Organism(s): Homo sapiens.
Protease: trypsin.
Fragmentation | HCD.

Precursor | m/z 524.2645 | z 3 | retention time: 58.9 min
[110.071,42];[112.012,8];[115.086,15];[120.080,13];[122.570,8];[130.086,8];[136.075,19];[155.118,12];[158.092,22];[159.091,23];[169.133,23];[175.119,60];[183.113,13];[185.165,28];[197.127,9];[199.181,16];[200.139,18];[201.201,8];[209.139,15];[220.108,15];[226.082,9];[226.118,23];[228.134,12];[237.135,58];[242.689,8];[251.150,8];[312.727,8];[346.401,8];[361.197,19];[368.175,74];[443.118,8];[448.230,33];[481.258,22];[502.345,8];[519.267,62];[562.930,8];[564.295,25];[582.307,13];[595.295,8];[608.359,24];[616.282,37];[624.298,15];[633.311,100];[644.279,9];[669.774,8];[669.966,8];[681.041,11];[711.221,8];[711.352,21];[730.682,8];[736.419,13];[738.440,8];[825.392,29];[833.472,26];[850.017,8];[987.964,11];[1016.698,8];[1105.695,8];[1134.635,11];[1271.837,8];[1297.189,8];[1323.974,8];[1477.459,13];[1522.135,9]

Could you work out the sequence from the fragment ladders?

Taking the precursor at m/z 524.2645 with its charge of 3+, we get a neutral mass of 1569.772 Da.

From the C-terminus, the y series, with water plus one proton (19.018) as its origin:
y1 175.119: +156.101 = R
y2 361.197: +186.078 = W
y3 448.230: +87.033 = S
y4 519.267: +71.037 = A
y5 633.311: +114.044 = N
Remainder from the last y ion to MH+: 937.47 = an unread stretch

The b series goes from the N-terminus, and its starting value is a proton (1.007):
b2 237.135: +236.128 = a gap (could be H + V, in either order)
b3 368.175: +131.040 = M
b4 481.258: +113.083 = L/I
b5 582.307: +101.049 = T
b6 711.352: +129.045 = E
b7 825.392: +114.040 = N

Between the cleavages of b 825.392 and y 633.311, by the precursor mass: 113.08 = L/I

That gives <236.128>MLTENLNASWR; these steps do not settle the rest. I and L are not distinguished.

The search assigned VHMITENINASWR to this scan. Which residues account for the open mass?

- VH: calculated 236.127, observed 236.128
The whole peptide comes to 1569.772 Da, against 1569.772 measured.

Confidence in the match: confident
Peak identities: 633.31 y5, 368.18 b3, 519.27 y4, 175.12 y1, 237.14 b2, 110.07 imm. H, 616.28 y5-NH3, 448.23 y3, 825.39 b7, 564.30 b5-H2O, 159.09 imm. W, 481.26 b4, 158.09 y1-NH3, 711.35 b6, 361.20 y2, 200.14 internal NI-CO, 209.14 a2, 582.31 b5, 228.13 internal NI